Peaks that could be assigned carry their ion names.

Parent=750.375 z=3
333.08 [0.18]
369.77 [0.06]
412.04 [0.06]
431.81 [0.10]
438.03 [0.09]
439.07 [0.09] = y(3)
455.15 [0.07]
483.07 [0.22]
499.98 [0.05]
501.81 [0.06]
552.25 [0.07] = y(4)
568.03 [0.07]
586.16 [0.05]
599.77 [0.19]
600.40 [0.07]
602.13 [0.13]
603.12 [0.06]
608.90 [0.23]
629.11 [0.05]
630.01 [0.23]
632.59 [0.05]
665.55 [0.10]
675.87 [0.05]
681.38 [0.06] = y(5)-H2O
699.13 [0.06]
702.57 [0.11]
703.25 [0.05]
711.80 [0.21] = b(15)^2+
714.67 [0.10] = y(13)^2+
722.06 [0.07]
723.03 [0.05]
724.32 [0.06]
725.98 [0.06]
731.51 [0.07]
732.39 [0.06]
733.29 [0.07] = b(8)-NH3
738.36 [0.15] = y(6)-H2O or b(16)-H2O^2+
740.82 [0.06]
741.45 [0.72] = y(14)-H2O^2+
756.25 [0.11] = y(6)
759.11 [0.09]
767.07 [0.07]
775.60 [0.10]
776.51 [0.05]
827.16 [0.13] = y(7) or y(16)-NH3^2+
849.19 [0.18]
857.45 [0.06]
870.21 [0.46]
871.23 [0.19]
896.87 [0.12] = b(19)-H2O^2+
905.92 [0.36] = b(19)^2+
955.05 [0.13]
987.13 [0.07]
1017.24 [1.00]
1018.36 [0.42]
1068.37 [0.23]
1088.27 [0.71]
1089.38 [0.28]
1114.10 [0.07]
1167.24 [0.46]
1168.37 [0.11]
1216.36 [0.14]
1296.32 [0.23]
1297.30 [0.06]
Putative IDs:
1) AHASNVGIASNLESAAGFLM(+31.99)EK: 85%
Theoretical neutral mass: 2248.0794 Da; Share of listed intensity explained: 22%; Bonds covered: 5 of 21; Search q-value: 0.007; Organism: Trichococcus patagoniensis; Neutral mass: 2248.103 Da; Residues the ladder does not order: A1-A9, S10-A15, G17-F18, M20-K22

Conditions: The sample was sourced from Trichococcus patagoniensis. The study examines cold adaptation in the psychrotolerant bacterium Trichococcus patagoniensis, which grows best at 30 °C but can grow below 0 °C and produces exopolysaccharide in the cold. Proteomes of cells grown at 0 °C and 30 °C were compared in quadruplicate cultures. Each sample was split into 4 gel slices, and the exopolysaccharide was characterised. Sample conditions: strain: DSM 18806T; material: cells; treatment: growth at 0 °C; extract: French press lysate, in-gel tryptic digest; fraction: gel slice c. Proteins were digested with trypsin. Instrument: LTQ Orbitrap (fragmentation by CID). Fragment tolerance: 0.5 m/z.